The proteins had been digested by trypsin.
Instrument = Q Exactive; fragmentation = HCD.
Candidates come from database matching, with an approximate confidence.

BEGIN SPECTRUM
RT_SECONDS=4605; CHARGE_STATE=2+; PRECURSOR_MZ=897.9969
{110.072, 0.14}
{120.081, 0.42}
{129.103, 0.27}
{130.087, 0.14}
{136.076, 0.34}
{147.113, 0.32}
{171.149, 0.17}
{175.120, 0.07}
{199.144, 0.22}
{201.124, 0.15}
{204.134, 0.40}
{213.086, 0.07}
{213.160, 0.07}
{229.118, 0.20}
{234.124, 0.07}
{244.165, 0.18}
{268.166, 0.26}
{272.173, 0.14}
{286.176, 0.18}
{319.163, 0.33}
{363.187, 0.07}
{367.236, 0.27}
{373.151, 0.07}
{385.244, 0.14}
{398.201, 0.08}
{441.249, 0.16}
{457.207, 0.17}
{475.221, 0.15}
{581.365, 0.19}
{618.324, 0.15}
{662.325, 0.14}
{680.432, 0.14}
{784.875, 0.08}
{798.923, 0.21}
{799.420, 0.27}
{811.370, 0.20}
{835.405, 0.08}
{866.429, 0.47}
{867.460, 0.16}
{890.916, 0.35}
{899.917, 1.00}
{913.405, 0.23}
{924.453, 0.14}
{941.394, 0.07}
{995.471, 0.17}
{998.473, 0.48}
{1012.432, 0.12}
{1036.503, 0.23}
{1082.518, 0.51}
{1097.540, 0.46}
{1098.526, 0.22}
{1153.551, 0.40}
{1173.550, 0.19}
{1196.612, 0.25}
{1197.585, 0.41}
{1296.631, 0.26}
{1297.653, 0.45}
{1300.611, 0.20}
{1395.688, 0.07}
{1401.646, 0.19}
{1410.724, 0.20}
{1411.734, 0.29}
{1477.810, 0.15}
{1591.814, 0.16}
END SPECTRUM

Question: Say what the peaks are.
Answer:
ion	m/z
H immonium	110.072
y1-H2O	129.103
y1-NH3	130.087
y1	147.113
a2	171.149
b2	199.144
y2	204.134
b3-H2O	268.166
b3	286.176
y3	319.163
b4-H2O	367.236
b4	385.244
b6-H2O	581.365
y5	618.324
b7-H2O	680.432
y14²⁺	798.923
y14²⁺ iso1	799.420
y8	998.473
y9	1097.540
y10	1196.612
y11	1297.653

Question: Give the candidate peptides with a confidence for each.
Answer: VVSVLTVVHQDWLN[+0.9840]GK [very strong, 99%]